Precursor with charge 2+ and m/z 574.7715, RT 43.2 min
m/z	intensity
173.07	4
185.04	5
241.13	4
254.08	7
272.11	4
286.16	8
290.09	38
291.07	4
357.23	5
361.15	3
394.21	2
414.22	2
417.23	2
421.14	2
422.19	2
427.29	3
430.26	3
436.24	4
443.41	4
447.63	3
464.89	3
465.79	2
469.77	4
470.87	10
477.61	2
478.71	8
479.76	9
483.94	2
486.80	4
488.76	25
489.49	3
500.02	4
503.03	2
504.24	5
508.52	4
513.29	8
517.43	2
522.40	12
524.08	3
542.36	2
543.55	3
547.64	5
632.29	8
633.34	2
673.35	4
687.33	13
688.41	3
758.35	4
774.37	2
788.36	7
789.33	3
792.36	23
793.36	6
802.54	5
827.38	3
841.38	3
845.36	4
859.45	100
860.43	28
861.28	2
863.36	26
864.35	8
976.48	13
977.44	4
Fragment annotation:
y3: 290.09
y4: 361.15
y6: 632.29
y7: 792.36
y8: 863.36
y9: 976.48
y9++: 488.76
b2: 173.07
b3: 286.16
b4: 357.23
b6: 673.35
b7: 788.36
b8: 859.45
b9++: 478.71
b10++: 522.40
y3-H2O: 272.11
y7-H2O: 774.37
y8-H2O: 845.36
y9-H2O++: 479.76
b8-H2O: 841.38
b10-H2O++: 513.29
y6 13C: 633.34
b7 13C: 789.33
y7 13C: 793.36
b8 13C: 860.43
y8 13C: 864.35
y9 13C: 977.44
Candidate peptides:
1. TALAC(cam)RDAPSS	99%
PTMs: carbamidomethylation on C5
Molecular formula: C45H77N15O18S
Calculated mass: 1147.5292 Da
Precursor error: -0.6 ppm
Intensity explained: 72%
Bonds covered: 9 of 10
Source protein: Eukaryotic translation initiation factor 5A-1 (tif51a, P56289)
Protein positions: 147-157
Precursor neutral mass: 1147.528 Da
Order not fixed by the main ion series: T1-A2

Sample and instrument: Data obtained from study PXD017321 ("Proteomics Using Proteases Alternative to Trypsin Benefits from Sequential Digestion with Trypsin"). The sample was obtained from Schizosaccharomyces pombe OY26. Cells lysed in RIPA with protease inhibitors, short in-gel run on 4-12% Bis-Tris gel, reduction/alkylation, in-gel digestion (AspN or GluC, 16 h), C18 StageTip desalting; nanoLC C18 110 min gradient, Orbitrap Elite, top-20 CID in ion trap. Digestion enzyme: Glu-C. The instrument was LTQ Orbitrap Elite, and the fragmentation method was CID. Fragment m/z values are accurate only to about 0.5.